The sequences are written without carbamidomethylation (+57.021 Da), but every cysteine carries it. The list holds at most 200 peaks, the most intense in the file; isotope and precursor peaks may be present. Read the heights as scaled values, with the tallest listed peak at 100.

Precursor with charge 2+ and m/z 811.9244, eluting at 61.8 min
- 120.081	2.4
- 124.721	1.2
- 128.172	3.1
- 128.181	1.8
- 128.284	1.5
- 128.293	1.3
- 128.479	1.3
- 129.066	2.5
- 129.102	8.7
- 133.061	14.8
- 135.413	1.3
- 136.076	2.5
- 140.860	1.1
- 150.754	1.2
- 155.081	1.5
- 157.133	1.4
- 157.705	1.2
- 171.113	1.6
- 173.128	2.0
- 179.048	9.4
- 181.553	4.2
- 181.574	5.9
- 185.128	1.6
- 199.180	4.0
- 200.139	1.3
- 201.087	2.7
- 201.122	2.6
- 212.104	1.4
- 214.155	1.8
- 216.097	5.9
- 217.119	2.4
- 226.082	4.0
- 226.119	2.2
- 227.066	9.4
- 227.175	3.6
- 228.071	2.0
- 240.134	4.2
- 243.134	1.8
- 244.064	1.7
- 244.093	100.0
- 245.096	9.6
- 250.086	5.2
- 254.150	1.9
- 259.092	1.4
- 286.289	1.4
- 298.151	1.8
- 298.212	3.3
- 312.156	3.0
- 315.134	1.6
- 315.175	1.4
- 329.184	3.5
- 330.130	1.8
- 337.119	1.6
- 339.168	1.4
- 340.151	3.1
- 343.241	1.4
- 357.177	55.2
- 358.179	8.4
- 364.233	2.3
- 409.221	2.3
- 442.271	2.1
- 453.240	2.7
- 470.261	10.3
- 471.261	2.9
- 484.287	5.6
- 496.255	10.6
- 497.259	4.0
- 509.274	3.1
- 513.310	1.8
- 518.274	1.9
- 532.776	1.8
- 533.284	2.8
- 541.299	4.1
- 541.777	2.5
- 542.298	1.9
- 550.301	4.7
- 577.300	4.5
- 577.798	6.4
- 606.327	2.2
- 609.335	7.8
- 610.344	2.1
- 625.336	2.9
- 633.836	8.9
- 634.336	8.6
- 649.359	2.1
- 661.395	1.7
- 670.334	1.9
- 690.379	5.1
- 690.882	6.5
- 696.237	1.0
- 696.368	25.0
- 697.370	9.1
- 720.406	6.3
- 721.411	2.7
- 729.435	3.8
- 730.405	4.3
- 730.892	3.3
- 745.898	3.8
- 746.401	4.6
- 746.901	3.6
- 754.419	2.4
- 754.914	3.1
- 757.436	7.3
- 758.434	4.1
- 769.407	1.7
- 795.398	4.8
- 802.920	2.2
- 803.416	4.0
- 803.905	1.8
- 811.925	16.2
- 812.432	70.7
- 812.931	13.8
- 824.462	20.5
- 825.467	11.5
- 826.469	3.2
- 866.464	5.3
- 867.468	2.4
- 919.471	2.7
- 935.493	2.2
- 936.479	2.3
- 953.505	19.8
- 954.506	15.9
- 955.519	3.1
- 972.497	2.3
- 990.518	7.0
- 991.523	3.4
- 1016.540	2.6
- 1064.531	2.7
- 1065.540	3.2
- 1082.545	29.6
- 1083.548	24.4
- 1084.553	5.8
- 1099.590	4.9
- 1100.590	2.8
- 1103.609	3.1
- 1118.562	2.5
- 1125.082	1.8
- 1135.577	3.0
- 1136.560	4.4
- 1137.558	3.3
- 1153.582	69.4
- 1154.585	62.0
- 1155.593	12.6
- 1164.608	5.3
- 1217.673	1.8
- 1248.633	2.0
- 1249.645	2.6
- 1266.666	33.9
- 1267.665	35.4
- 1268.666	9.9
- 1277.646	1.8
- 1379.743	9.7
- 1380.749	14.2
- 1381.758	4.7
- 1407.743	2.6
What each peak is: 409.221 (y3 +ARY) | 496.255 (y4 +S) | 609.335 (y5 +I) | 696.368 (y6 +S) | 824.462 (y7 +K) | 953.505 (y8 +E) | 1082.545 (y9 +E) | 541.777 (y9++) | 1153.582 (y10 +A) | 577.300 (y10++) | 1266.666 (y11 +L) | 633.836 (y11++) | 1379.743 (y12 +L) | 690.379 (y12++) | 244.093 (b2 +DQ) | 357.177 (b3 +L) | 470.261 (b4 +L) | 541.299 (b5 +A) | 670.334 (b6 +E) | 935.493 (y8-H2O) | 936.479 (y8-NH3) | 1064.531 (y9-H2O) | 532.776 (y9-H2O++) | 1135.577 (y10-H2O) | 1136.560 (y10-NH3) | 1249.645 (y11-NH3) | 745.898 (y13-NH3++) | 226.082 (b2-H2O) | 227.066 (b2-NH3) | 339.168 (b3-H2O) | 340.151 (b3-NH3) | 453.240 (b4-NH3) | 1267.665 (b12-H2O) | 216.097 (a2) | 329.184 (a3) | 802.920 (p-H2O++) | 803.416 (p-NH3++) | 811.925 (p++) | 157.133 (int(LA-CO)) | 173.128 (int(SI-CO)) | 185.128 (int(LA)) | 199.180 (int(LL-CO)) | 201.087 (int(AE)) | 201.122 (int(SI)) | 227.175 (int(LL)) | 259.092 (int(EE)) | 298.212 (int(LLA)) | 315.175 (int(SAR)) | 330.130 (int(AEE)) | 136.076 (imm. Y) | 228.071 (b2-NH3 isotope) | 245.096 (b2 isotope) | 358.179 (b3 isotope) | 471.261 (b4 isotope) | 497.259 (y4 isotope) | 542.298 (b5 isotope) | 577.798 (y10++ isotope) | 634.336 (y11++ isotope) | 690.882 (y12++ isotope) | 697.370 (y6 isotope) | 746.401 (y13-NH3++ isotope) | 746.901 (y13-NH3++ 2nd isotope) | 825.467 (y7 isotope) | 826.469 (y7 2nd isotope) | 954.506 (y8 isotope) | 1065.540 (y9-H2O isotope) | 1083.548 (y9 isotope) | 1084.553 (y9 2nd isotope) | 1137.558 (y10-NH3 isotope) | 1154.585 (y10 isotope) | 1155.593 (y10 2nd isotope) | 1268.666 (b12-H2O isotope) | 1380.749 (y12 isotope) | 1381.758 (y12 2nd isotope)
Match: DQLLAEEKSISARY
Reliability: confident
Calculated monoisotopic mass: 1621.8312 Da; Precursor error: +1.9 ppm; Matched intensity: 71%; Bond coverage: 10 of 13; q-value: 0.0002; From protein: Myosin-10 (MYH10, P35580); Taxon: Homo sapiens; Precursor neutral mass: 1621.834 Da

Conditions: The sample material stems from Homo sapiens. Proteins were cut into peptides with chymotrypsin. Run on Orbitrap Eclipse, fragmented with HCD.